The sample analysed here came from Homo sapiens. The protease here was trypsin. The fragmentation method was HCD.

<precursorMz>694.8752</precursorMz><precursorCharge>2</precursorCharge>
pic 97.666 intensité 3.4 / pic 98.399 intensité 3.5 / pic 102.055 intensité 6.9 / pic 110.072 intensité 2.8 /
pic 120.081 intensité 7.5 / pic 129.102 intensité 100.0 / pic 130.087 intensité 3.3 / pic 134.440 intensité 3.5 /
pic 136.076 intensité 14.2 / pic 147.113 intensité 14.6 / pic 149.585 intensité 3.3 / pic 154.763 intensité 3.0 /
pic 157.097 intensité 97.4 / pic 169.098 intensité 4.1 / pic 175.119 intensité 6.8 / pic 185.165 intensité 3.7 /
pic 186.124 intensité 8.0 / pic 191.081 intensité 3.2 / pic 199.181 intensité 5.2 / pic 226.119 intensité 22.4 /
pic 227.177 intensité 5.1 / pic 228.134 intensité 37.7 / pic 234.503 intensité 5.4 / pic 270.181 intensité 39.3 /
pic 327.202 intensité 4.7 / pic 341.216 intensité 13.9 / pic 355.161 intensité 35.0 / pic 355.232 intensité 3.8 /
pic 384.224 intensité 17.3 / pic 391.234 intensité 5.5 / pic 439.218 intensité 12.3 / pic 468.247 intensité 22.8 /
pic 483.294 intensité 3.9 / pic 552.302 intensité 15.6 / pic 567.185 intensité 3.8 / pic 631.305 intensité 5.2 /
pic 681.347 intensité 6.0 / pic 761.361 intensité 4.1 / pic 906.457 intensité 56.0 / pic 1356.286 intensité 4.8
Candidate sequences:
1. [Carbamyl]-ILNVPQELYEK	almost certain
Monoisotopic mass: 1387.7347 Da
Mass error: +0.8 ppm
Share of listed intensity explained: 83%
Cleavages seen: 8 of 10
Source protein: Acetyl-CoA carboxylase 1 (ACACA, Q13085)
Measured neutral mass: 1387.736 Da
Order not shown by the fragments: P5-Q6, Y9-E10
Peak identities: 102.055 = Imm-E, 129.102 = a1, 130.087 = y1-NH3, 136.076 = Imm-Y, 147.113 = y1, 157.097 = b1, 226.119 = internal-PQ, 228.134 = internal-LN, 270.181 = b2, 327.202 = internal-LNV, 355.161 = internal-PQE, 384.224 = b3, 439.218 = y3, 468.247 = internal-PQEL, 483.294 = b4, 552.302 = y4, 631.305 = internal-PQELY, 681.347 = y5, 906.457 = y7